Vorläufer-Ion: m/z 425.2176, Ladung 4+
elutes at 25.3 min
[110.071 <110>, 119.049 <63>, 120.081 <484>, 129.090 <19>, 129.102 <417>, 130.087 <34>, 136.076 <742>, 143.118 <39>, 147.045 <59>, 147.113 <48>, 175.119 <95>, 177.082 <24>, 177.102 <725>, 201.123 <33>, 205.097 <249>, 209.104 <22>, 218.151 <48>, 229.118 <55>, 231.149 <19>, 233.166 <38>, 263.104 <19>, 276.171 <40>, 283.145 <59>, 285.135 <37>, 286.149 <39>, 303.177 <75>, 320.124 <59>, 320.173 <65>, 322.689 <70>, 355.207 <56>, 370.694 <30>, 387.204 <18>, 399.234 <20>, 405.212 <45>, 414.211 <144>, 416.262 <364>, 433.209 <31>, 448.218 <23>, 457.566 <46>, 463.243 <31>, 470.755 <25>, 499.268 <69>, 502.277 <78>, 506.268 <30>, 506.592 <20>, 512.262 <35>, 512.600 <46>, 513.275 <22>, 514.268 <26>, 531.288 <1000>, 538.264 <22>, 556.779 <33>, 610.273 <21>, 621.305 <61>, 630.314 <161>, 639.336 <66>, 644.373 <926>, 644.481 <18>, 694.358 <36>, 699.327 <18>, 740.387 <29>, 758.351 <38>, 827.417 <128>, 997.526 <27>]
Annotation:
immonium Y	136.076
immonium F	120.081
y1-H2O	129.102
y11²⁺	630.314
y7²⁺	414.211
y7	827.417
immonium H	110.071
y4	502.277
y9²⁺	499.268
y5	639.336
y5²⁺	320.173
y11-H2O²⁺	621.305
internal-FDG	320.124
a2	283.145
y3	355.207
y2	218.151
y1	147.113
y13³⁺+i	512.600
y7-H2O²⁺	405.212
b6	758.351
y12²⁺	694.358
y13³⁺	512.262
y1-NH3	130.087
y10²⁺	556.779
y2-NH3	201.123
y12³⁺	463.243
y6²⁺	370.694
y6	740.387
y9	997.526
y8²⁺	470.755
internal-KFDG	448.218
internal-FKFD	538.264
Rank 1: YFKFDGISTHFHAK
Estimated confidence: 99%
Mods: none; Elemental formula: C82H112N20O20; Share of listed intensity explained: 44%; Bonds covered: 13 of 13; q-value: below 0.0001; Organism: Akkermansia muciniphila; Measured neutral mass: 1696.841 Da
Likely co-fragmented peptide: GFIDIQR (2+), giving y1 175.119, b2 205.097, y2 303.177, y3 416.262, b4 433.209, y4 531.288, y5 644.373

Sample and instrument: The sample was prepared from Akkermansia muciniphila ATCC BAA-835. Conditions of this sample: strain: MucT (ATCC BAA-835); material: cells; medium: basal medium; treatment: vehicle control; time: 12 h. Peptides were generated by digestion with trypsin. Spectra were recorded on Orbitrap Exploris 480 using HCD fragmentation.